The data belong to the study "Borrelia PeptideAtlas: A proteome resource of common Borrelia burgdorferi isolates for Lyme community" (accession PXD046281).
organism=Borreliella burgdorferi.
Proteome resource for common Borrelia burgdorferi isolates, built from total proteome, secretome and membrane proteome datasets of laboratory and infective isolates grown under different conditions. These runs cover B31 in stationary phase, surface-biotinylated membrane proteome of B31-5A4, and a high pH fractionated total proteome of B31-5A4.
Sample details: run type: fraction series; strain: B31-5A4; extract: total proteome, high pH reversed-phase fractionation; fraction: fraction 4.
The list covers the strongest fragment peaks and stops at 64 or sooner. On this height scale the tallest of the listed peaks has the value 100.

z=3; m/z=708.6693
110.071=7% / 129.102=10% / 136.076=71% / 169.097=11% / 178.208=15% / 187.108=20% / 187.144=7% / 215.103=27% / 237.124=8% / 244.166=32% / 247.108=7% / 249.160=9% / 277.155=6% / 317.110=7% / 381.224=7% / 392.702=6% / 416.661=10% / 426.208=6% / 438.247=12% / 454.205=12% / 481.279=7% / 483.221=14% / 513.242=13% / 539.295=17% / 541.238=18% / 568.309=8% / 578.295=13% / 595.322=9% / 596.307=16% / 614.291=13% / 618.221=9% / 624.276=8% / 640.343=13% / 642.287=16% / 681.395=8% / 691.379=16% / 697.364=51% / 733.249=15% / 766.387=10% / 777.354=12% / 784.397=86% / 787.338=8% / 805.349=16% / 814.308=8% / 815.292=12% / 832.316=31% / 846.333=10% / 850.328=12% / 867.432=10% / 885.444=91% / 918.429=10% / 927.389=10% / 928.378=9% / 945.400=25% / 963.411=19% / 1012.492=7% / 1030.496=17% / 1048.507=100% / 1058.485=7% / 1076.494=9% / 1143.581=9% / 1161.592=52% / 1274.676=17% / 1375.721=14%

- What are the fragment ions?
  1048.507,y10
885.444,y9
784.397,y8
136.076,imm Y
1161.592,y11
697.364,y7
244.166,y2
832.316,b8-H2O
215.103,b2
945.400,b9-H2O
187.108,a2
963.411,b9
1274.676,y12
539.295,y5
1030.496,y10-H2O
1375.721,y13
640.343,y6
438.247,y4
850.328,b8
129.102,y1-H2O
766.387,y8-H2O
867.432,y9-H2O
1076.494,b10
1143.581,y11-H2O
249.160,int IY-CO
1058.485,b10-H2O
110.071,imm H
317.110,int DSN
381.224,y3
1012.492,b10-CH4SO
277.155,int IY
392.702,y8++

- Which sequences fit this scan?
  VDSNDM(+15.99)ATIIYTSGTTGHPK
Est. probability: 99%